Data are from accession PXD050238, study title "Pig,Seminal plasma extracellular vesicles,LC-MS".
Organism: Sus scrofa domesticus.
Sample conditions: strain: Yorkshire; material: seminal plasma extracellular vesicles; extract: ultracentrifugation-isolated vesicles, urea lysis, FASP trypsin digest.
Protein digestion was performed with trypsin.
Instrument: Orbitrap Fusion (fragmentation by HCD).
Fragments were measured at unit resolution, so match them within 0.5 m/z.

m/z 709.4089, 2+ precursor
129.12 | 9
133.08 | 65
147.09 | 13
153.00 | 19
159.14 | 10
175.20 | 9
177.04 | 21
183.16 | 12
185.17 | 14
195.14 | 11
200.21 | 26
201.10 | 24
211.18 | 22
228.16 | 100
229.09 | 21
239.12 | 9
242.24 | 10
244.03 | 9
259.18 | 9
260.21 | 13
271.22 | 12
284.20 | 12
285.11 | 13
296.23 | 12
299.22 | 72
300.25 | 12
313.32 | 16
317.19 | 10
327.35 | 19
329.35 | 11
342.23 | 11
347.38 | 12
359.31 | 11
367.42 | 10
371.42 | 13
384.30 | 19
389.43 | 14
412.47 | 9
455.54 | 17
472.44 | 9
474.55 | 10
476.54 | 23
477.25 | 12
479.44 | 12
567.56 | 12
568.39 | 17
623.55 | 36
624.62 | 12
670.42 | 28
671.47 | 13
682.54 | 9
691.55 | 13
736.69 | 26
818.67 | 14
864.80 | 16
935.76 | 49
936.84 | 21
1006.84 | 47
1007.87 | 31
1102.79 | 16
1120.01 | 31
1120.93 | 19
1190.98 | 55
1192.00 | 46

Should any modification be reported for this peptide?
No modifications to list.

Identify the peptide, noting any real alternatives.
VQALAAQLFSELK, probability 0.99

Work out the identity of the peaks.
299.22 b3
371.42 y3-H2O
389.43 y3
412.47 b4
455.54 a5
476.54 y4
623.55 y5
624.62 y5 13C
682.54 b7
736.69 y6
864.80 y7
935.76 y8
936.84 y8 13C
1006.84 y9
1007.87 y9 13C
1120.01 y10
1120.93 y10 13C
1190.98 y11
1192.00 y11 13C

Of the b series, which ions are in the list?
b3, b4 and b7.